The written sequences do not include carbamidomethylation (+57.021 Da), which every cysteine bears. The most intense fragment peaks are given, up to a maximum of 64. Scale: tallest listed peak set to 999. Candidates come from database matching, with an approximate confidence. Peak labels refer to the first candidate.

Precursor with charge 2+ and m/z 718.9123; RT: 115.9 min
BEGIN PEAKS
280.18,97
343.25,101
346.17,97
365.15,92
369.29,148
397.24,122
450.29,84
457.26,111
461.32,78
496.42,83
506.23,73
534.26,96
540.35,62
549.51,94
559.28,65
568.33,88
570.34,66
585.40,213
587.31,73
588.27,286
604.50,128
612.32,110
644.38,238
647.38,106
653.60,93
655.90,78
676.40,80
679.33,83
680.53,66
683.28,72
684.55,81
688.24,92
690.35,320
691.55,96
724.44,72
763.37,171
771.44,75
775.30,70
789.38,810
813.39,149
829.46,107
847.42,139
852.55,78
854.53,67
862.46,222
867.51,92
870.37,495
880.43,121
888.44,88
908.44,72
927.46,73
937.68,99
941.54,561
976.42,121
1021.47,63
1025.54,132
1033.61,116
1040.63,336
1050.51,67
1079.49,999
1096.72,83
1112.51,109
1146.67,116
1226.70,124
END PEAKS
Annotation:
343.25  y3 +PVK
457.26  y4 +N
585.40  y6 +GA
813.39  y8 +LD
870.37  y9 +G
941.54  y10 +A
1040.63  y11 +V
570.34  y12++ +V
397.24  b4
496.42  b5 +V
568.33  y6-NH3
683.28  y7-NH3
280.18  b3-H2O
369.29  a4
Rank 1: VPTVVAGLDGANPVK (0.99)
PTMs: none
Mass error: +4.6 ppm
Share of listed intensity explained: 28%
Backbone bonds with an ion: 8 of 14
Neutral mass: 1435.810 Da

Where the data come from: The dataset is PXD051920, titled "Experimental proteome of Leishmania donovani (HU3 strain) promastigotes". organism=Leishmania donovani. Sample conditions: strain: HU3; material: promastigote cells; time: mid-logarithmic growth phase; medium: RPMI with 10% fetal bovine serum and hemin. The peptides result from digestion with trypsin. Source instrument: LTQ Orbitrap Velos. The fragment scans are low resolution (about ±0.5 m/z).